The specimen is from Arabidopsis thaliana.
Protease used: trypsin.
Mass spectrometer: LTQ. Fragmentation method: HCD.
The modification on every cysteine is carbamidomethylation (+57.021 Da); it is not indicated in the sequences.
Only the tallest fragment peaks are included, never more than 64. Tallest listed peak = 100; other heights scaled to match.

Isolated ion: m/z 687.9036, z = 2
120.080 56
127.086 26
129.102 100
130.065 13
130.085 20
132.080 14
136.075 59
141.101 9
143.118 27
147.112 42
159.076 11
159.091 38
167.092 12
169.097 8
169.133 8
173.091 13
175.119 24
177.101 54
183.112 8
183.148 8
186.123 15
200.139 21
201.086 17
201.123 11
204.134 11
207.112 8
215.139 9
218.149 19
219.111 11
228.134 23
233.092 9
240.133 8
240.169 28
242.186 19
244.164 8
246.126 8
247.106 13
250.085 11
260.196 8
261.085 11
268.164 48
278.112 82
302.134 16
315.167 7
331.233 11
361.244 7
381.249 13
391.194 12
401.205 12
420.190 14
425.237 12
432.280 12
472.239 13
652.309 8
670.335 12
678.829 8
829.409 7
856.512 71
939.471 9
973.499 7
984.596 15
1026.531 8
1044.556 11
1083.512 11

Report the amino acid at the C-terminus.
Lysine, symbol K.

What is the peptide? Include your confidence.
* YNIKPDLVTLAK | 0.99

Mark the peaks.
| m/z | ion |
|---|---|
| 129.102 | y1-18 |
| 130.085 | y1-17 |
| 136.075 | Y immonium |
| 147.112 | y1 |
| 200.139 | y2-18 |
| 201.123 | y2-17 |
| 218.149 | y2 |
| 261.085 | b2-17 |
| 278.112 | b2 |
| 331.233 | y3 |
| 391.194 | b3 |
| 425.237 | internal PDLV |
| 432.280 | y4 |
| 856.512 | y8 |
| 984.596 | y9 |

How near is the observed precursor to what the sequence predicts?
Error in ppm: +0.6 (calculated m/z 687.9032).

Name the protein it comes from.
Gamma-aminobutyrate transaminase POP2, mitochondrial (POP2, Q94CE5), residues 316 to 327 (other genes whose proteins hold it: 2).

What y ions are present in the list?
y1, y2, y3, y4, y8 and y9.